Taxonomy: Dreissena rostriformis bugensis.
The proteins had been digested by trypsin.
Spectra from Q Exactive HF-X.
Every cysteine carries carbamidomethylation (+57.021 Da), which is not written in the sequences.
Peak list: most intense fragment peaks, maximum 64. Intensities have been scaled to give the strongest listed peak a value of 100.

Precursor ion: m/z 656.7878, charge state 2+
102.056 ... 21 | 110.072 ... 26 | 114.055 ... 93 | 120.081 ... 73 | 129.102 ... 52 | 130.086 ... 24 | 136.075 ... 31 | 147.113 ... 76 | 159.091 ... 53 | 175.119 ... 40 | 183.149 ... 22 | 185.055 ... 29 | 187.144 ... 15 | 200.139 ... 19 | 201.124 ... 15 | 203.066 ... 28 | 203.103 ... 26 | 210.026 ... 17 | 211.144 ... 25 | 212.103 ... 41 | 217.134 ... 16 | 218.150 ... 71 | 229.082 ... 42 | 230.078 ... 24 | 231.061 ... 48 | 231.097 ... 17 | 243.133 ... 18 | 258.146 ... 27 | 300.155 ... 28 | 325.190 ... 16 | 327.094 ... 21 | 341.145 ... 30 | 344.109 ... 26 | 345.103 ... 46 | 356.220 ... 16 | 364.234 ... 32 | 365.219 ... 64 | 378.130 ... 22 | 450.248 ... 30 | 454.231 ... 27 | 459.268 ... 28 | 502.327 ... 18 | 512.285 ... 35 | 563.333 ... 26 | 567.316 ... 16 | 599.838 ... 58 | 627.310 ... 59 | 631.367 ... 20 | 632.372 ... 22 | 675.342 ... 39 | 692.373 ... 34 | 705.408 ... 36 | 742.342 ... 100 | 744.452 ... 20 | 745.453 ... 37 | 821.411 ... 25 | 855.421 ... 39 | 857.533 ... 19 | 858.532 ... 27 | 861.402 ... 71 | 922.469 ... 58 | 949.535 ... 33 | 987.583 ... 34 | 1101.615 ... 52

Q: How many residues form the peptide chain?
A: Number of residues: 11.

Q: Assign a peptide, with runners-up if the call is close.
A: [Acetyl]-ADDNLDDFFAK
ID confidence: 99%

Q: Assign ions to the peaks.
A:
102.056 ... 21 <?> | 110.072 ... 26 <?> | 114.055 ... 93 <b1+> | 120.081 ... 73 <Imm-F> | 129.102 ... 52 <y1-H2O+> | 130.086 ... 24 <y1-NH3+> | 136.075 ... 31 <?> | 147.113 ... 76 <y1+> | 159.091 ... 53 <?> | 175.119 ... 40 <?> | 183.149 ... 22 <?> | 185.055 ... 29 <?> | 187.144 ... 15 <?> | 200.139 ... 19 <y2-H2O+> | 201.124 ... 15 <y2-NH3+> | 203.066 ... 28 <?> | 203.103 ... 26 <?> | 210.026 ... 17 <?> | 211.144 ... 25 <?> | 212.103 ... 41 <?> | 217.134 ... 16 <?> | 218.150 ... 71 <y2+> | 229.082 ... 42 <b2+> | 230.078 ... 24 <?> | 231.061 ... 48 <?> | 231.097 ... 17 <?> | 243.133 ... 18 <?> | 258.146 ... 27 <?> | 300.155 ... 28 <?> | 325.190 ... 16 <?> | 327.094 ... 21 <?> | 341.145 ... 30 <?> | 344.109 ... 26 <b3+> | 345.103 ... 46 <int(DDN)> | 356.220 ... 16 <?> | 364.234 ... 32 <?> | 365.219 ... 64 <y3+> | 378.130 ... 22 <int(DDF)> | 450.248 ... 30 <?> | 454.231 ... 27 <?> | 459.268 ... 28 <?> | 502.327 ... 18 <?> | 512.285 ... 35 <y4+> | 563.333 ... 26 <?> | 567.316 ... 16 <?> | 599.838 ... 58 <?> | 627.310 ... 59 <y5+> | 631.367 ... 20 <?> | 632.372 ... 22 <?> | 675.342 ... 39 <?> | 692.373 ... 34 <?> | 705.408 ... 36 <?> | 742.342 ... 100 <y6+> | 744.452 ... 20 <?> | 745.453 ... 37 <?> | 821.411 ... 25 <?> | 855.421 ... 39 <y7+> | 857.533 ... 19 <?> | 858.532 ... 27 <?> | 861.402 ... 71 <?> | 922.469 ... 58 <?> | 949.535 ... 33 <?> | 987.583 ... 34 <?> | 1101.615 ... 52 <?>

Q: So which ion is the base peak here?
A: The ion y6+ accounts for m/z 742.342: the last 6 residues (DDFFAK), charge 1+.